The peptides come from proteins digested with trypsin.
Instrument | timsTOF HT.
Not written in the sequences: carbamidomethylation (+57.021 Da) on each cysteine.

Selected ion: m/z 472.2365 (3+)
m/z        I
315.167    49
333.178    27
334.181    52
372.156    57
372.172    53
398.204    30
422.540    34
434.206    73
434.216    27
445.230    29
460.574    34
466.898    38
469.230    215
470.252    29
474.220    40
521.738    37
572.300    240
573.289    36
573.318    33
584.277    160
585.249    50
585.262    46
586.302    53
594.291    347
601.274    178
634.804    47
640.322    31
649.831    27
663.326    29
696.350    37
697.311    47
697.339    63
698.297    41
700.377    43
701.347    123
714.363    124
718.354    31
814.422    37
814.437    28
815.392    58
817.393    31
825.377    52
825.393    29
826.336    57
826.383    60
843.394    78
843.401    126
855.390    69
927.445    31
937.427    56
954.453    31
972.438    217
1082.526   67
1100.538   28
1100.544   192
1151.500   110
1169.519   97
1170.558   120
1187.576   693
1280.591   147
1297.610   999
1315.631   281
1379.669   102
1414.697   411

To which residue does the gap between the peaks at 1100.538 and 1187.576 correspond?
Observed 87.038, residue mass 87.032, matched to serine (S).

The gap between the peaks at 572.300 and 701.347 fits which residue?
The separation is 129.047, consistent with glutamate (E) at residue mass 129.043.

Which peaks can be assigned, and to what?
y3 333.178
y5 601.274
y6 714.363
y7 843.401
y8 972.438
y9 1100.538
y10 1187.576
y10++ 594.291
y11 1315.631
b3 315.167
b5 572.300
b6 701.347
b7 814.437
b9 1082.526
b11++ 634.804
y6-H2O 696.350
y6-NH3 697.339
y7-H2O 825.393
y7-NH3 826.383
y8-H2O 954.453
y10-NH3 1170.558
y11-H2O 1297.610
b8-H2O 927.445
parent 1414.697
SKEE internal 474.220

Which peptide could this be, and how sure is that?
VQSKEELMHADK (confidence 99%)

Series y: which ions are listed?
y3, y5, y6, y7, y8, y9, y10 and y11.

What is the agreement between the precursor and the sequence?
The expected m/z is 472.2380, making the error -3.2 ppm.

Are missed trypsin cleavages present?
The peptide has 1, after K4.